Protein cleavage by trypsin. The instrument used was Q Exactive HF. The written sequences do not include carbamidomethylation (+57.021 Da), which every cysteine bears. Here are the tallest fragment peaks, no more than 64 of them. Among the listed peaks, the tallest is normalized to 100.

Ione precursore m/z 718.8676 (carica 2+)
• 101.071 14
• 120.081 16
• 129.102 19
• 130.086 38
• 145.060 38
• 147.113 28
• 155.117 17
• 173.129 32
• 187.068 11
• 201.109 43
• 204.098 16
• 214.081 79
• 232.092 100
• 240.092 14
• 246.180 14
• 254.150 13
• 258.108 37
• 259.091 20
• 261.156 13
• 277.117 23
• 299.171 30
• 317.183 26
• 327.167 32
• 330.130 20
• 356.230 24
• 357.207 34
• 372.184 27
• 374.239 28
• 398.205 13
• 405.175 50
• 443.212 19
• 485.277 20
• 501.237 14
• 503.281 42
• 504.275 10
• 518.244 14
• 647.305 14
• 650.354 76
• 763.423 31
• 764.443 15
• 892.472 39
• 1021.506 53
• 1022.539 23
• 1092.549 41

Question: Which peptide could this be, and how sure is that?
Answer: SGSLAEEIFEQVK - 99%

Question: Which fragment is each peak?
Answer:
m/z 101.071: immonium Q
m/z 120.081: immonium F
m/z 129.102: y1-18
m/z 130.086: y1-17
m/z 145.060: b2
m/z 147.113: y1
m/z 204.098: a3
m/z 214.081: b3-18
m/z 232.092: b3
m/z 246.180: y2
m/z 258.108: internal-EQ
m/z 259.091: internal-EE
m/z 261.156: internal-IF
m/z 277.117: internal-FE
m/z 327.167: b4-18
m/z 330.130: internal-AEE
m/z 356.230: y3-18
m/z 357.207: y3-17
m/z 374.239: y3
m/z 398.205: b5-18
m/z 405.175: internal-FEQ
m/z 443.212: internal-LAEE
m/z 485.277: y4-18
m/z 503.281: y4
m/z 650.354: y5
m/z 763.423: y6
m/z 892.472: y7
m/z 1021.506: y8
m/z 1092.549: y9

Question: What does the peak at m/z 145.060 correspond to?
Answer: m/z 145.060 is labelled b2, which refers to the first 2 residues (SG), charge 1+.

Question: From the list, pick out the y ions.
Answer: y1, y2, y3, y4, y5, y6, y7, y8 and y9.